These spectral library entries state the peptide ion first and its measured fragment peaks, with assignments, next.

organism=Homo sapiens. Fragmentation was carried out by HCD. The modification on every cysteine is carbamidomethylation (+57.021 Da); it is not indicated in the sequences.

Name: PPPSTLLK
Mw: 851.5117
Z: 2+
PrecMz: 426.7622
ms2:
- [110.071, 180]
- [120.081, 331]
- [126.055, 228]
- [129.102, 494, "y1-H2O"]
- [130.086, 325, "y1-NH3"]
- [136.075, 231]
- [147.112, 348, "y1"]
- [159.076, 68]
- [159.112, 98]
- [167.118, 99, "a2"]
- [175.119, 235]
- [177.102, 216, "b2-H2O"]
- [195.112, 126, "b2"]
- [205.097, 75]
- [215.138, 97, "TL internal"]
- [260.197, 126, "y2"]
- [267.108, 62]
- [268.129, 85, "PST-H2O internal"]
- [286.140, 68, "PST internal"]
- [322.187, 73]
- [328.194, 74]
- [329.192, 70]
- [329.709, 165, "y6²⁺"]
- [378.236, 999, "y7²⁺"]
- [381.212, 78]
- [399.221, 151, "PSTL internal"]
- [462.236, 70, "b5-H2O"]
- [474.326, 62, "y4"]
- [484.315, 92]
- [494.294, 69]
- [496.277, 120, "PPSTL internal"]
- [512.306, 64, "PSTLL internal"]
- [561.360, 101, "y5"]
- [581.364, 72]
- [609.360, 153, "PPSTLL internal"]
- [627.368, 135]
- [658.412, 890, "y6"]
- [678.416, 85]
- [737.453, 64, "y7-H2O"]
- [755.464, 609, "y7"]
Chance of being right: 99%

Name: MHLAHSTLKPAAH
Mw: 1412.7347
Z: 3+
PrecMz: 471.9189
ms2:
- [110.072, 723, "imm H"]
- [129.102, 327]
- [156.077, 999, "y1"]
- [166.061, 174]
- [169.097, 103, "PA internal"]
- [196.090, 75]
- [209.104, 162, "y2-H2O"]
- [223.155, 74, "HL-CO internal"]
- [227.114, 217, "y2"]
- [240.134, 125, "PAA internal"]
- [241.112, 156, "a2"]
- [251.150, 147, "HL internal"]
- [252.080, 259]
- [269.107, 892, "b2"]
- [281.649, 96]
- [284.010, 90]
- [295.648, 98, "b5²⁺"]
- [298.152, 65, "y3"]
- [304.177, 86]
- [322.188, 172, "HLA internal"]
- [350.183, 72]
- [368.228, 90, "KPAA internal"]
- [380.682, 76, "b7-H2O²⁺"]
- [382.190, 213, "b3"]
- [395.203, 730, "y4"]
- [422.567, 85]
- [428.239, 308, "y12³⁺"]
- [453.230, 76, "b4"]
- [481.264, 218, "y9²⁺"]
- [507.779, 68, "y10-H2O²⁺"]
- [516.784, 170, "y10²⁺"]
- [523.299, 168, "y5"]
- [564.319, 124, "y11-H2O²⁺"]
- [573.326, 328, "y11²⁺"]
- [590.289, 76, "b5"]
- [636.380, 100, "y6"]
- [641.854, 144, "y12²⁺"]
- [737.433, 120, "y7"]
- [806.448, 62, "y8-H2O"]
- [824.464, 184, "y8"]
Chance of being right: 99%

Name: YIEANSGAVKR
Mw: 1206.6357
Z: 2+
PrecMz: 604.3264
ms2:
- [120.081, 154]
- [129.103, 66]
- [136.076, 513, "imm Y"]
- [147.113, 26]
- [175.120, 180, "y1"]
- [183.077, 26]
- [201.124, 26]
- [215.139, 31, "IE-CO internal"]
- [218.151, 24]
- [233.165, 114]
- [243.134, 46, "IE internal"]
- [249.160, 999, "a2"]
- [261.160, 23]
- [277.155, 227, "b2"]
- [297.120, 24]
- [303.213, 45, "y2"]
- [401.729, 48, "y8²⁺"]
- [402.283, 28, "y3"]
- [406.198, 73, "b3"]
- [448.735, 22]
- [457.246, 102, "y9-H2O²⁺"]
- [462.219, 23]
- [466.254, 81, "y9²⁺"]
- [478.264, 24]
- [522.796, 55, "y10²⁺"]
- [530.344, 126, "y5"]
- [588.310, 28]
- [617.374, 185, "y6"]
- [704.342, 30]
- [714.395, 62, "y7-NH3"]
- [731.418, 295, "y7"]
- [785.430, 58, "y8-NH3"]
- [802.454, 391, "y8"]
- [833.392, 25]
- [896.464, 25]
- [913.490, 100, "y9-H2O"]
- [914.477, 138, "y9-NH3"]
- [931.498, 797, "y9"]
- [948.412, 83]
- [1044.578, 29, "y10"]
Chance of being right: 99%